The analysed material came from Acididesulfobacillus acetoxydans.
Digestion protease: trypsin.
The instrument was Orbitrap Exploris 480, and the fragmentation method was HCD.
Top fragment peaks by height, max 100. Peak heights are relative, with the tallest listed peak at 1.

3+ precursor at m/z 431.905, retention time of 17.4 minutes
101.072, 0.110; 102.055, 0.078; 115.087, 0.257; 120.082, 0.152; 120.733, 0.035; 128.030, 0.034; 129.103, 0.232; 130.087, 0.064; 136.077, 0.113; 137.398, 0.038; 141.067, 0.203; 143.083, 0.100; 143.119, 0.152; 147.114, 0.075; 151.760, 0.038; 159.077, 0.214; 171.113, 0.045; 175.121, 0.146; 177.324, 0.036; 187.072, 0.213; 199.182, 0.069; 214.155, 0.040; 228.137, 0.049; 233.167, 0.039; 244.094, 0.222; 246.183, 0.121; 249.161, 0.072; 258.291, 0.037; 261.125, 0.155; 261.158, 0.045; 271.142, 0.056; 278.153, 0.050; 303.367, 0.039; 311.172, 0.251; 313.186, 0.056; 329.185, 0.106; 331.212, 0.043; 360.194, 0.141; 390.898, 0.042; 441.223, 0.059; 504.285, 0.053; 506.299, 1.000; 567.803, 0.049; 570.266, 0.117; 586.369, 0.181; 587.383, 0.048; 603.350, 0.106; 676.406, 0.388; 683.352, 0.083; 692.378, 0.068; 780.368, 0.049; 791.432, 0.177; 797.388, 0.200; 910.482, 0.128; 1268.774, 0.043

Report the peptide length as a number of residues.
Residues: 11.

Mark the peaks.
175.12 = y1; 441.22 = y3; 570.27 = y4; 683.35 = y5; 910.48 = y7; 143.08 = b2; 271.14 = b3; 780.37 = y6-NH3; 567.80 = y9-NH3^2; 115.09 = a2; 101.07 = imm. Q; 102.06 = imm. E

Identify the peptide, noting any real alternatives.
AAQLINLEEHR
Estimated confidence: 0.99
Not ruled out: n/a
Likely also present: ADGIPYVK (2+, m/z 431.74): 147.11 = y1; 187.07 = b2; 244.09 = b3; 246.18 = y2; 506.30 = y4; 676.41 = y6; 791.43 = y7